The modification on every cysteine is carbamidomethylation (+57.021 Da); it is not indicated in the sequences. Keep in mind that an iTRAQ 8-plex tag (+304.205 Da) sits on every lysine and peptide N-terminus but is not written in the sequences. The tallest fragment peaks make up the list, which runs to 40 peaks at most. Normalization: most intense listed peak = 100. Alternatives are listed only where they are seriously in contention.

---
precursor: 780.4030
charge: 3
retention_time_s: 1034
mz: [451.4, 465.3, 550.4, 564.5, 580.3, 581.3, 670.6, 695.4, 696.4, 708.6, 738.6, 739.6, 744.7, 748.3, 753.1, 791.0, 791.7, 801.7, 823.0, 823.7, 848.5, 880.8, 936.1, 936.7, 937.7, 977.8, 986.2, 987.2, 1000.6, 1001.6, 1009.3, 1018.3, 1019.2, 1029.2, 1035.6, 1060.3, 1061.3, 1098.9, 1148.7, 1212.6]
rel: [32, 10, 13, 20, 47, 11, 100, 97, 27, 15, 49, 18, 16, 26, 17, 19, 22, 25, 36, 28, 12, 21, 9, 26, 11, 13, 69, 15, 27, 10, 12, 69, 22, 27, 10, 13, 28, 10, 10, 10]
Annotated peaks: 451.4 is y1 | 465.3 is b1 | 550.4 is y2 | 564.5 is b4 2+ | 580.3 is b2 | 581.3 is b2 isotope | 670.6 is b6 2+ | 695.4 is b3 | 696.4 is b3 isotope | 738.6 is y4 | 739.6 is y4 isotope | 801.7 is b8 2+ | 823.0 is y9 2+ | 880.8 is y10 2+ | 936.1 is b11-H2O 2+ | 1000.6 is y6 | 1001.6 is y6 isotope | 1212.6 is y8
Hits:
  CDDKPDM[+15.9949]DSTVK: 0.99
Modifications: oxidation on M7; Error: -1.8 ppm; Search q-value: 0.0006; Observed mass: 2338.187 Da

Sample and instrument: Species sampled: Rattus rattus. Cleaved with trypsin. Fragmentation was carried out by CID, with LTQ Orbitrap Velos as the instrument. Fragment masses are of low resolution, good to about 0.5 m/z.